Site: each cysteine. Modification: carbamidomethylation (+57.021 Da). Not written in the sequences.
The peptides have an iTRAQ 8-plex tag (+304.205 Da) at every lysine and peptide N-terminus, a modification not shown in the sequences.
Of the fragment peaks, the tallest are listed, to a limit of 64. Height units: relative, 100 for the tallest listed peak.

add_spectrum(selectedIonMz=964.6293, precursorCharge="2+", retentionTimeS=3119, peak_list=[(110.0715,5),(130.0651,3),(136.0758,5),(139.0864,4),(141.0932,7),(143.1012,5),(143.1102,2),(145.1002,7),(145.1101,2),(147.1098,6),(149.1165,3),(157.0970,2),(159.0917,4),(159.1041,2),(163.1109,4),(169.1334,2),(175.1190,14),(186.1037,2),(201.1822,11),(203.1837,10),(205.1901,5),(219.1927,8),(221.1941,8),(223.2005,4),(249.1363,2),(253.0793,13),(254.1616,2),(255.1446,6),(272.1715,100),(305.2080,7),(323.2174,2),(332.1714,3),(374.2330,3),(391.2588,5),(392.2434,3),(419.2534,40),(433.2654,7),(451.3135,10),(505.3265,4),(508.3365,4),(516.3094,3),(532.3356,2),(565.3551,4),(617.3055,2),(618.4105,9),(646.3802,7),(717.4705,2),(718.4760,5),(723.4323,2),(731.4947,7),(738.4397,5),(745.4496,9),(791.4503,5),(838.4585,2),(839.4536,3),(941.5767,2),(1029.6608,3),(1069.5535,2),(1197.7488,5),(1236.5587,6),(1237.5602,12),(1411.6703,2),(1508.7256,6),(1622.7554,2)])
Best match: SLLLPAPLTPIGK
Chance of being right: 90%
Calculated monoisotopic mass: 1927.2331 Da
Intensity explained: 12%
Backbone bonds with an ion: 8 of 12
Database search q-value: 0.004
Protein match: Uncharacterized protein (C7M84_003575, A0A423TMR5)
Interpreted peaks: 451.3135 y1, 618.4105 b3, 731.4947 b4, 718.4760 y4, 1197.7488 y9, 505.3265 b2, 508.3365 y2, 392.2434 b1, 1029.6608 y7

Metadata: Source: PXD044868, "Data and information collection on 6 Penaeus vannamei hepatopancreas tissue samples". Material from Penaeus vannamei was analysed. The sample: material: hepatopancreas; treatment: white spot syndrome virus infection; time: 12 h post infection. Digestion protease: trypsin. Data were collected on Q Exactive HF.